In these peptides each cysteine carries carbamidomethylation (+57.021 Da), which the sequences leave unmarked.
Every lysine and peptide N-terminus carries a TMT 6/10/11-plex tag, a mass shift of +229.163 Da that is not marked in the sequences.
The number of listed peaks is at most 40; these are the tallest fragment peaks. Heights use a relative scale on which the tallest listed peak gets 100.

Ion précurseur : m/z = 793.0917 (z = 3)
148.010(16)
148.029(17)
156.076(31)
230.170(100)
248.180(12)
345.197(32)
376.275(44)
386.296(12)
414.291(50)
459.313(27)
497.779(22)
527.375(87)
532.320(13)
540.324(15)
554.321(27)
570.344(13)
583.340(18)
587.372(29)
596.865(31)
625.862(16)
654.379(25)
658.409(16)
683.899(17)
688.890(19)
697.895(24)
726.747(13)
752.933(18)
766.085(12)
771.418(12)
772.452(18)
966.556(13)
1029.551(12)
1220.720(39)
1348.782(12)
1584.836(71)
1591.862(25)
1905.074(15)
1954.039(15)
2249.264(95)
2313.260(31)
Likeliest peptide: DVRPPAELISSM(+15.99)NAQM(+15.99)K
ID confidence: 99%
Theoretical neutral mass: 2376.2547 Da | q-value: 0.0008
What each peak is:
148.010(16) n/a
148.029(17) n/a
156.076(31) n/a
230.170(100) whole tag
248.180(12) n/a
345.197(32) b1+
376.275(44) y1+
386.296(12) n/a
414.291(50) n/a
459.313(27) y2-CH4SO+
497.779(22) b7++
527.375(87) n/a
532.320(13) n/a
540.324(15) n/a
554.321(27) b8++
570.344(13) n/a
583.340(18) b3-NH3+
587.372(29) y3-CH4SO+
596.865(31) n/a
625.862(16) n/a
654.379(25) b10++
658.409(16) y4-CH4SO+
683.899(17) n/a
688.890(19) b11-H2O++
697.895(24) b11++
726.747(13) n/a
752.933(18) n/a
766.085(12) n/a
771.418(12) b12++
772.452(18) y5-CH4SO+
966.556(13) n/a
1029.551(12) n/a
1220.720(39) b9+
1348.782(12) n/a
1584.836(71) n/a
1591.862(25) b13-CH4SO+
1905.074(15) n/a
1954.039(15) n/a
2249.264(95) n/a
2313.260(31) n/a

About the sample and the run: Proteins were proteolysed with trypsin. The instrument was Orbitrap Fusion Lumos.